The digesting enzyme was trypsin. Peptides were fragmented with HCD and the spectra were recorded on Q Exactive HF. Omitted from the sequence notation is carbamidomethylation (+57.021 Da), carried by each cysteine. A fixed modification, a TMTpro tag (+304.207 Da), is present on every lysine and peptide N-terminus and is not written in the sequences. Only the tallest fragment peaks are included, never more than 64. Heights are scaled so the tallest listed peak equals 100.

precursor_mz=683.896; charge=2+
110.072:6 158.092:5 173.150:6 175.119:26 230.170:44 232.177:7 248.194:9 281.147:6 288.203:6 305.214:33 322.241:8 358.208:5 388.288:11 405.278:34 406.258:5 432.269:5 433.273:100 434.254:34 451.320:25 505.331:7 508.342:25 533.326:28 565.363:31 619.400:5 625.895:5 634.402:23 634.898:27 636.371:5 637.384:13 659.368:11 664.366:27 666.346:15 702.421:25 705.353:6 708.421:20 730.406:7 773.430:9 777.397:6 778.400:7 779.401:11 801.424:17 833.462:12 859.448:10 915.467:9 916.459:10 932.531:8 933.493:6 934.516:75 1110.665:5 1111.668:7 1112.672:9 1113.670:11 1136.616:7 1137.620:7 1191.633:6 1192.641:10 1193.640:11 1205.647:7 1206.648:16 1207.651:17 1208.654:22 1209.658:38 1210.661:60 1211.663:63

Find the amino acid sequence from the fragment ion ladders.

The precursor sits at m/z 683.896 with charge 2+, so the neutral mass is 1365.777 Da.

Series: y; read from: C-terminus; start: water plus a proton (19.018):
y1 451.320: +432.302 = K(+304.21)
y2 508.342: +57.022 = G
y3 637.384: +129.042 = E
y4 708.421: +71.037 = A
y6 934.516: +226.095 = possibly E + P (order not shown)
The last y ion falls 432.27 short of MH+, which corresponds to Q with the terminal +304.21

b series read N-terminus first; origin at a proton (1.007):
b1 433.273: +432.266 = Q with the terminal +304.21
b3 659.368: +226.095 = possibly E + P (order not shown)
b4 730.406: +71.038 = A
b5 859.448: +129.042 = E
MH+ - H2O - last b ion: 489.33 = possibly G + K(+304.21) (order not shown)

Partial sequence: Q<gap 226.095>AEGK.

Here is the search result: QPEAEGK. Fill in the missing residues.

Gap 226.095 -> PE (226.095)
The peptide's calculated mass is 1365.775 Da.

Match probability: 99%
Fragment ions: 305.21 intact tag | 405.28 a1 | 433.27 b1 | 451.32 y1 | 508.34 y2 | 637.38 y3 | 659.37 b3 | 708.42 y4 | 730.41 b4 | 859.45 b5 | 934.52 y6